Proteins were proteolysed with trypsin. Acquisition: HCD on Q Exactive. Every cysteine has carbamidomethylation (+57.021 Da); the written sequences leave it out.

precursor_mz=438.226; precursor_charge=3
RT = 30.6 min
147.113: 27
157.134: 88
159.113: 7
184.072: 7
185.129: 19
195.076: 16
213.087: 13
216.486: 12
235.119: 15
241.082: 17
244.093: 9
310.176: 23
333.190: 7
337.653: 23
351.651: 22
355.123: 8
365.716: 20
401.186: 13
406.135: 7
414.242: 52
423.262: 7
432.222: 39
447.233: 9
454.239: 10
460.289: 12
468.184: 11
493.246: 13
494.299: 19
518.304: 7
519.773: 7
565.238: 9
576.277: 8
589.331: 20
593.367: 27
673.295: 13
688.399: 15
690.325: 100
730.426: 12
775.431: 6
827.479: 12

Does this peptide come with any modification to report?
No, nothing to report.

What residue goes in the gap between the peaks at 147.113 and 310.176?
Difference 163.063, in line with tyrosine (Y) (residue mass 163.063).

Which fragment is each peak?
147.113 y1
310.176 y2
423.262 y3
494.299 y4
593.367 y5
730.426 y6
365.716 y6²⁺
827.479 y7
414.242 y7²⁺
519.773 y9-NH3²⁺
241.082 b2-NH3
355.123 b3-NH3
468.184 b4-H2O
565.238 b5-H2O
351.651 b6-H2O²⁺
401.186 b7-H2O²⁺
493.246 b9-H2O²⁺
432.222 precursor-H2O³⁺
157.134 int AL-CO
185.129 int AL
235.119 int PH
244.093 int EN

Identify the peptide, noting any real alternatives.
QENNPHVALYK
Confidence: 0.99
Likely co-fragmented peptide: TSVETALR, charge 2, m/z 438.74; its peaks: y4 460.289, y5 589.331, y6 688.399, y7 775.431